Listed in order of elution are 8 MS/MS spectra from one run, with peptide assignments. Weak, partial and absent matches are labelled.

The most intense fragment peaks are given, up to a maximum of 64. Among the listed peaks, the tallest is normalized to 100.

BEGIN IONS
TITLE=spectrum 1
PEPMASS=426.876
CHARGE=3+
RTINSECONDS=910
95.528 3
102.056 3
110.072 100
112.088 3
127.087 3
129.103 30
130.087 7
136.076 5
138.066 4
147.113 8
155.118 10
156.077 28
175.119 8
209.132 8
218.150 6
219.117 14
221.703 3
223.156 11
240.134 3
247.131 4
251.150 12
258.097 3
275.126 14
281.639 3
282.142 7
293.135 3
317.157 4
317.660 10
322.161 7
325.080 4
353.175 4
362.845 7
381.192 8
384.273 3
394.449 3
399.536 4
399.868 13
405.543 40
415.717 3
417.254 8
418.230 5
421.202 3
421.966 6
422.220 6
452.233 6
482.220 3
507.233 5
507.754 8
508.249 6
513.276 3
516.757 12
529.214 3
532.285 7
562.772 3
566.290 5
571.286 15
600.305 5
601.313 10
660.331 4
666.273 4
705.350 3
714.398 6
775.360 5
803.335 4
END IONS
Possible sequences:
#1 M(+15.99)VEKDQDGGRK 0.99
Peaks accounted for: 102.056 [immonium E], 112.088 [immonium R-NH3], 129.103 [y1-H2O], 130.087 [y1-NH3], 147.113 [y1], 209.132 [y4^2], 219.117 [a2], 322.161 [y6-NH3^2], 405.543 [p-CH4SO^3], 417.254 [y4], 421.202 [p-NH3^3], 452.233 [y8^2], 507.754 [y9-H2O^2], 508.249 [y9-NH3^2], 516.757 [y9^2], 532.285 [y5], 566.290 [y10^2], 660.331 [y6], 775.360 [y7]

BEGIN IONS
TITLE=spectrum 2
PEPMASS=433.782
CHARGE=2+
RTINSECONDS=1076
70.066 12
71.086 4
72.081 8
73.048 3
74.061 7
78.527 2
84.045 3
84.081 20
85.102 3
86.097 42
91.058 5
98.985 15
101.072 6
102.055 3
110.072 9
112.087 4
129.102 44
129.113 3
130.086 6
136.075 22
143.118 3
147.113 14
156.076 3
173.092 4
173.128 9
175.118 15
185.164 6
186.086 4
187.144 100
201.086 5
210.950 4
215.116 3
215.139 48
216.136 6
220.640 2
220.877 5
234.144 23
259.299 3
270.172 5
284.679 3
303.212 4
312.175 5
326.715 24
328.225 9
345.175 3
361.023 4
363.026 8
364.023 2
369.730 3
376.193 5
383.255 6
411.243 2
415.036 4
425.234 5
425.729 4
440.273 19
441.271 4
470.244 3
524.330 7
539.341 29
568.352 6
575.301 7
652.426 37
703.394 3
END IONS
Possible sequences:
#1 TLLVHRK 0.99
Peaks accounted for: 72.081 [immonium V], 74.061 [a1], 84.081 [immonium K-NH3], 86.097 [immonium L/I], 110.072 [immonium H], 112.087 [immonium R-NH3], 129.102 [y1-H2O], 129.113 [immonium R], 130.086 [y1-NH3], 147.113 [y1], 187.144 [a2], 215.139 [b2], 270.172 [y4^2], 303.212 [y2], 326.715 [y5^2], 328.225 [b3], 383.255 [y6^2], 440.273 [y3], 539.341 [y4], 652.426 [y5]

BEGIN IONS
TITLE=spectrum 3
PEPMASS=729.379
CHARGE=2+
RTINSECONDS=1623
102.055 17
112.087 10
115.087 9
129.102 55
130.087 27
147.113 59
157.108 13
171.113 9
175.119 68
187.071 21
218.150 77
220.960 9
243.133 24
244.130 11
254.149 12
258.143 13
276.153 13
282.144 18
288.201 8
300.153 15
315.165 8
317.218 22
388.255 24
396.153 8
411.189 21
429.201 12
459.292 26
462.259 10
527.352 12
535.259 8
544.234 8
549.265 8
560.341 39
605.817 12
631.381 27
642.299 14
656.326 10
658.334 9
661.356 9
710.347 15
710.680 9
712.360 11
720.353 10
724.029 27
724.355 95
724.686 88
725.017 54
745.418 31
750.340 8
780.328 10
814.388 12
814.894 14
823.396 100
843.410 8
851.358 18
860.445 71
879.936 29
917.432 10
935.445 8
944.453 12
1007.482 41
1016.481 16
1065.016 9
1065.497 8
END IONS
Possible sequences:
#1 AASQDHVRGFLEK 0.90
Peaks accounted for: 102.055 [immonium E], 112.087 [immonium R-NH3], 115.087 [a2], 129.102 [y1-H2O], 130.087 [y1-NH3], 147.113 [y1], 258.143 [y2-H2O], 276.153 [y2], 535.259 [b10^2], 605.817 [y10-H2O^2], 656.326 [b12^2], 658.334 [y11^2]

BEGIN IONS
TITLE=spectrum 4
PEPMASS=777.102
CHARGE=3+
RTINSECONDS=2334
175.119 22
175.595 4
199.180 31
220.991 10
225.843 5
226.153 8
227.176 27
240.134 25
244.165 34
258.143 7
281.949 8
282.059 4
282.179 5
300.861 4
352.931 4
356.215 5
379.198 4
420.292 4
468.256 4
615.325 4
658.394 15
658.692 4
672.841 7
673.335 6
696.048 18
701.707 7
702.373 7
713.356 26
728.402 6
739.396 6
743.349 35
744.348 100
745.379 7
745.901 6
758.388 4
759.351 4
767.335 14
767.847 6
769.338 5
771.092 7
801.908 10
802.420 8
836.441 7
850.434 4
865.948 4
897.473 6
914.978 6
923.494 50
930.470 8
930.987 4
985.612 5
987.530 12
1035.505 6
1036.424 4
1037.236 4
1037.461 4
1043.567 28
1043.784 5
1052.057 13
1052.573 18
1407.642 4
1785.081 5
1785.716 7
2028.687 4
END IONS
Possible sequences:
#1 LLEKPYVRDDDKAKPGFLPK 0.90
Peaks accounted for: 199.180 [a2], 226.153 [y2-H2O], 227.176 [b2], 244.165 [y2], 282.179 [b5-H2O^2], 356.215 [b3], 615.325 [b10^2], 658.394 [y6], 658.692 [y17^3], 672.841 [b11^2], 701.707 [y18^3], 771.092 [p-H2O^3], 836.441 [b14^2], 865.948 [y15-H2O^2], 914.978 [y16-NH3^2], 923.494 [y16^2], 985.612 [y9], 987.530 [y17^2], 1043.567 [b18^2], 1052.057 [y18^2]

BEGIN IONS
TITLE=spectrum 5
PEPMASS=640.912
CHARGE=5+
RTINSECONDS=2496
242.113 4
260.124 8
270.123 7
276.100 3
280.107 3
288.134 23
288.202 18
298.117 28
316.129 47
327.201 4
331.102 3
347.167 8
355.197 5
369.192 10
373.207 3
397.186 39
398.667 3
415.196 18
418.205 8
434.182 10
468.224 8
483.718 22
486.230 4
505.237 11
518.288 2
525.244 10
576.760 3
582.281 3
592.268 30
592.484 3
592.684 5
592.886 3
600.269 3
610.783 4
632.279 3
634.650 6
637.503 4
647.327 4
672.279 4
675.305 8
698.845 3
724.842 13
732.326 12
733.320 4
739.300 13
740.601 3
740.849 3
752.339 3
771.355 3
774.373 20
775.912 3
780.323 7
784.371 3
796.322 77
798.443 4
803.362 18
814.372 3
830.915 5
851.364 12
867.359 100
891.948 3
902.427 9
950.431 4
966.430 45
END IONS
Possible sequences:
#1 LEHAEAKQHEDQSMIGHLQEELEEKNK 0.60
Peaks accounted for: 518.288 [y4], 592.484 [y25^5], 592.684 [y25^5 isotope], 592.886 [y25^5 2nd isotope], 637.503 [p-NH3^5], 647.327 [y5], 698.845 [y11^2], 752.339 [b13^2], 771.355 [b20^3], 814.372 [b21^3]

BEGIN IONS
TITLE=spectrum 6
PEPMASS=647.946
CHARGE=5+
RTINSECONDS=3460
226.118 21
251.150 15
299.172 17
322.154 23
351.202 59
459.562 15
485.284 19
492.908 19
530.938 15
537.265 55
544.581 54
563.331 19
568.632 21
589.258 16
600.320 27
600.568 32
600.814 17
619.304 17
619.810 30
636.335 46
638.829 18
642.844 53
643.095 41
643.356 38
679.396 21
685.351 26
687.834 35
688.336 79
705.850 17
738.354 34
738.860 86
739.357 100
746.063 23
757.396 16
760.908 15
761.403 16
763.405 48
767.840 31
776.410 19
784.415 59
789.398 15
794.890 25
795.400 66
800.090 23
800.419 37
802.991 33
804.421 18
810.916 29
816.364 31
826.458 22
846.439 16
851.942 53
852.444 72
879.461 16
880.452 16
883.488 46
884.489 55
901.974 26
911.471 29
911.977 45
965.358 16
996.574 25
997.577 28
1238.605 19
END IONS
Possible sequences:
#1 TNTVKVPKPIKVLDAPGGGSVLVMEHMDM(+15.99)R 0.40
#2 TNTVKVPKPIKVLDAPGGGSVLVM(+15.99)EHMDMR 0.10
#3 TNTVKVPKPIKVLDAPGGGSVLVMEHM(+15.99)DMR 0.05
Same sequence; the site is what is uncertain.
Peaks accounted for (best match): 322.154 [y2], 544.581 [y15^3], 589.258 [y9^2], 767.840 [y14^2], 802.991 [b15^2], 816.364 [y15^2], 965.358 [y7]
Another precursor seems to contribute: GLQKEEVVLLTHGDSVDKVADGFK (4+, m/z 646.85): 299.172 [b3], 351.202 [y3], 537.265 [y5], 636.335 [y6], 685.351 [b6], 784.415 [b7], 883.488 [b8], 996.574 [b9]

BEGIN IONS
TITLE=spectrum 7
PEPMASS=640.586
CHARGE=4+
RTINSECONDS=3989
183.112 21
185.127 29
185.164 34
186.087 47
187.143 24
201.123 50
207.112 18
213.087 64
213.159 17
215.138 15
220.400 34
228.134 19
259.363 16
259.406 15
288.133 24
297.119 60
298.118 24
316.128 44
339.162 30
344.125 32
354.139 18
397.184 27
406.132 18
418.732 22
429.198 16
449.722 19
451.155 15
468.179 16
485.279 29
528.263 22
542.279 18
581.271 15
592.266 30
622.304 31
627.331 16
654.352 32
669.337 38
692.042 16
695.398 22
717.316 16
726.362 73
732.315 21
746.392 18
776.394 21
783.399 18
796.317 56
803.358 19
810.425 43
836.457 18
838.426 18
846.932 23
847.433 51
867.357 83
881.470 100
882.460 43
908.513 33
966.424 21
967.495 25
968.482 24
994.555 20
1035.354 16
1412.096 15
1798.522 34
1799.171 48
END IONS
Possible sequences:
#1 EGQGNLPVRGTIPDMIADSGKYIK 0.90
Peaks accounted for: 297.119 [b3-H2O], 344.125 [int(PDM)], 354.139 [b4-H2O], 468.179 [b5-H2O], 581.271 [b6-H2O], 654.352 [y18^3], 669.337 [y12^2], 692.042 [y19^3], 695.398 [y6], 776.394 [y14^2], 783.399 [b15^2], 810.425 [y7], 881.470 [y8], 967.495 [b19-H2O^2], 994.555 [y9]

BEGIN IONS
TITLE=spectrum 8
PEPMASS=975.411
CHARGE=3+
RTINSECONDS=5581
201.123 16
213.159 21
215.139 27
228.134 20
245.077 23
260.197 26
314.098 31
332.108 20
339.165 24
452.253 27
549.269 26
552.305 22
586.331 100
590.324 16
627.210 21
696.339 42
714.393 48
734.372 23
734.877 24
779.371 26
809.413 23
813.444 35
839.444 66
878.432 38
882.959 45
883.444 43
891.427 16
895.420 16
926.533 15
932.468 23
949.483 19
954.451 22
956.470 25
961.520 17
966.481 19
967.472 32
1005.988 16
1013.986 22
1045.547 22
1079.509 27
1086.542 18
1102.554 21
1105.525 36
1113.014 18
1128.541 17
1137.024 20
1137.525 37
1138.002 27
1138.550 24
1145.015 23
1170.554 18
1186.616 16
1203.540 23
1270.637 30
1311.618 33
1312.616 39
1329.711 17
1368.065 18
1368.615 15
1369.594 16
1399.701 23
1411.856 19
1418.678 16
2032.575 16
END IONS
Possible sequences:
#1 (+42.01)-MEDSM(+15.99)DMDM(+15.99)SPLRPQNYLFGCELK 0.70
#2 (+42.01)-M(+15.99)EDSMDMDM(+15.99)SPLRPQNYLFGCELK 0.20
#3 (+42.01)-MEDSM(+15.99)DM(+15.99)DMSPLRPQNYLFGCELK 0.05
Same sequence; the site is what is uncertain.
Peaks accounted for (best match): 260.197 [y2], 314.098 [int(EDS-H2O)], 332.108 [int(EDS)], 549.269 [y5], 696.339 [y6], 734.372 [y12^2], 734.877 [y12^2 isotope], 809.413 [y7], 839.444 [y14^2], 882.959 [y15^2], 956.470 [y16^2], 1013.986 [y17^2], 1079.509 [y18^2], 1086.542 [y9], 1137.024 [y19^2], 1137.525 [y19^2 isotope], 1311.618 [y11], 1312.616 [y11 isotope]

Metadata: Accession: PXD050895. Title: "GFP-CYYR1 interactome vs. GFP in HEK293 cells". The origin of the sample is Homo sapiens. Proteins were proteolysed with trypsin. Precursors were fragmented using HCD; instrument: Q Exactive HF-X.